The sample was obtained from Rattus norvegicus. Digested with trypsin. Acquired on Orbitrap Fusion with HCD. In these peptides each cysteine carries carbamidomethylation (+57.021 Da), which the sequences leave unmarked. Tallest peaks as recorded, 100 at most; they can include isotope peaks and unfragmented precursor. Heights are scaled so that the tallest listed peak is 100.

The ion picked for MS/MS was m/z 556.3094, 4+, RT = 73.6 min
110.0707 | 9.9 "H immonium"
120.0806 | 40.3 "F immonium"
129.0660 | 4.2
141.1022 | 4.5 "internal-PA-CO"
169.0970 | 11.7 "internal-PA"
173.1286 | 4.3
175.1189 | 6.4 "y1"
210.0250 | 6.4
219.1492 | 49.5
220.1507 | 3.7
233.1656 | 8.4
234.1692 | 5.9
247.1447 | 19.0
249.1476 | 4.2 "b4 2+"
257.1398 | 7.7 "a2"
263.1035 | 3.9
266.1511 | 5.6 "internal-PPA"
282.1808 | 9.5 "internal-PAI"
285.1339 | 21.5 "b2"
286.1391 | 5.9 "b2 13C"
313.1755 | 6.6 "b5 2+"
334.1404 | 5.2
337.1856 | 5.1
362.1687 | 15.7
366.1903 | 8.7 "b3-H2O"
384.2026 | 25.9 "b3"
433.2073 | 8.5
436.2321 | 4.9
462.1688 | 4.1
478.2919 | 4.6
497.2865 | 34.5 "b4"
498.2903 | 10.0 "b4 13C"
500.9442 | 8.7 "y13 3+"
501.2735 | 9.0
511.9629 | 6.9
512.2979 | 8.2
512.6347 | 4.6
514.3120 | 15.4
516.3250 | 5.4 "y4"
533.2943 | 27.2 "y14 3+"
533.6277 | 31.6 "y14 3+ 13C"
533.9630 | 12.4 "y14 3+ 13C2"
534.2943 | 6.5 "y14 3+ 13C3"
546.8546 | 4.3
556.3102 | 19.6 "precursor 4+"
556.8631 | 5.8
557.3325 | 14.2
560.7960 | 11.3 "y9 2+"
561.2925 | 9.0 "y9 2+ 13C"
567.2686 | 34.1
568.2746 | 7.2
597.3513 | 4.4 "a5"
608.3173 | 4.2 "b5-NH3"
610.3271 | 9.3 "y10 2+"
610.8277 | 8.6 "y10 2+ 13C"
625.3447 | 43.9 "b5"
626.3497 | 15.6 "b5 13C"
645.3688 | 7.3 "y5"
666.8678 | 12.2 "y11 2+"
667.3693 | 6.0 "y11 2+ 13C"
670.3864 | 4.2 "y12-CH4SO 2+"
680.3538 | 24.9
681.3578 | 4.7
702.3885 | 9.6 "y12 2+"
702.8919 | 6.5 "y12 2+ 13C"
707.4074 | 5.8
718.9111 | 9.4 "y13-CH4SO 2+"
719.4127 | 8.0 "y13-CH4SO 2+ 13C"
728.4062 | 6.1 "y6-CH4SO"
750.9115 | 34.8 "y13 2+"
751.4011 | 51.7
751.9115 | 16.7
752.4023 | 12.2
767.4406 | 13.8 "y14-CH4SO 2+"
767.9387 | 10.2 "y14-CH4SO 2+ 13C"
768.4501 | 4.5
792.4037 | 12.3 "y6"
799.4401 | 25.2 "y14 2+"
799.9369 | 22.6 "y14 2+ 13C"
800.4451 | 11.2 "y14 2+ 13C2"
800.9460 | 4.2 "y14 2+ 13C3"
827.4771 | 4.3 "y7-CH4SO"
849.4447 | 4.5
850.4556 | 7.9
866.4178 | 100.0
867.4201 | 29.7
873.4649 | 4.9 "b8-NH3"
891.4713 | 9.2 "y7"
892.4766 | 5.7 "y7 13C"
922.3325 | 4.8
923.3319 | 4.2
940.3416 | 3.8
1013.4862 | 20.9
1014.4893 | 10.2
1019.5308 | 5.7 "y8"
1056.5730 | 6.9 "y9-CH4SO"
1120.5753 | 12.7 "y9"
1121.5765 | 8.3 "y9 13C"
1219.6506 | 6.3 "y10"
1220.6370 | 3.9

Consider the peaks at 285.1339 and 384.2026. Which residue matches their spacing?
A residue mass of 99.0684, that of valine (V), matches the observed gap of 99.0687.

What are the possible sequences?
HFVLQPPAIVTQVM[+15.9949]EVNKR
Certainty: 0.99
Likely co-fragmented peptide: VFDAIMNFR (2+), giving 247.14 b2; 362.17 b3; 433.21 b4; 436.23 y3; 567.27 y4; 680.35 y5; 866.42 y7; 1013.49 y8